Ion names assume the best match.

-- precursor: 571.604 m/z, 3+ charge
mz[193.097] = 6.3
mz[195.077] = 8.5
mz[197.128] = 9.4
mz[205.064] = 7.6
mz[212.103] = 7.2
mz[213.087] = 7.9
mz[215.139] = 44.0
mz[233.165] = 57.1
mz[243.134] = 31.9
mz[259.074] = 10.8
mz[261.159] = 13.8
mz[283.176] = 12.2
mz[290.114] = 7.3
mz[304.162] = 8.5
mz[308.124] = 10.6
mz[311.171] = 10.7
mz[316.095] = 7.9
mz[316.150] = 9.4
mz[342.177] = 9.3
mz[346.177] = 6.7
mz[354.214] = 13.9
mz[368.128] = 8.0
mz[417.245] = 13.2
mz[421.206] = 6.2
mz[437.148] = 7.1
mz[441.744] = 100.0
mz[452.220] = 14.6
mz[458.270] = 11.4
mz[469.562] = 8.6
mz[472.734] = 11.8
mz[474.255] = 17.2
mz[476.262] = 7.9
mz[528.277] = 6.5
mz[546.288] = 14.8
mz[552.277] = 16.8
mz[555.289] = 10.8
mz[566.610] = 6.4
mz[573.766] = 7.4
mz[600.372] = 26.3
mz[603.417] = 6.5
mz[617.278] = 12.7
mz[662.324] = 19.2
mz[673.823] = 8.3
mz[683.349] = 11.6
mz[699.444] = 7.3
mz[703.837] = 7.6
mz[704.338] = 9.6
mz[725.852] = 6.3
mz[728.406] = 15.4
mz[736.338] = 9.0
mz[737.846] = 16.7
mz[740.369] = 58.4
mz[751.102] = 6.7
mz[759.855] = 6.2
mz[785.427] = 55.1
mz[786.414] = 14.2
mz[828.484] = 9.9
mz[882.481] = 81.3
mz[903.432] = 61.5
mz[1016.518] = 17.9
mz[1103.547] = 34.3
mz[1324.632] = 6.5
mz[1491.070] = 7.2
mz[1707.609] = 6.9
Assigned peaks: {"215.139": "a(2)", "243.134": "b(2)", "290.114": "internal GYS-H2O", "304.162": "y(2)", "308.124": "internal GYS", "342.177": "y(5)^2", "368.128": "internal M[+15.9949]GY", "417.245": "y(3)", "421.206": "internal GYSL", "452.220": "y(7)^2", "528.277": "y(4)-H2O", "546.288": "y(4)", "552.277": "y(9)^2", "662.324": "y(11)^2", "683.349": "y(5)", "740.369": "y(6)", "903.432": "y(7)", "1016.518": "y(8)", "1103.547": "y(9)"}
Top candidate: LEM[+15.9949]GYSLYGHEIER
Conf.: 99%
Modifications: oxidation on M3 | Theoretical neutral mass: 1711.7876 Da | Bonds covered: 10 of 13 | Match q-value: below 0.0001 | Source protein: Aminomethyltransferase (gcvT, Q8KBJ9) | Precursor neutral mass: 1711.790 Da
Likely interfering peptide: FIPGGVNSPVR (2+), giving b(2) 261.159, y(4) 458.270, y(7) 728.406, y(8) 785.427, y(9) 882.481

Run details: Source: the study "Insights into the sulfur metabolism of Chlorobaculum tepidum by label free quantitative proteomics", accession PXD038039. Sample origin: Chlorobaculum tepidum TLS. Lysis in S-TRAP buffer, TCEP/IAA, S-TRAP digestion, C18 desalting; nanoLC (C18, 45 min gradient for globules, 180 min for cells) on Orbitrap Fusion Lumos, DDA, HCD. Sample conditions: material: whole cell lysate; time: 40 hours post incubation. Cleavage enzyme: trypsin. Method used for fragmentation: HCD.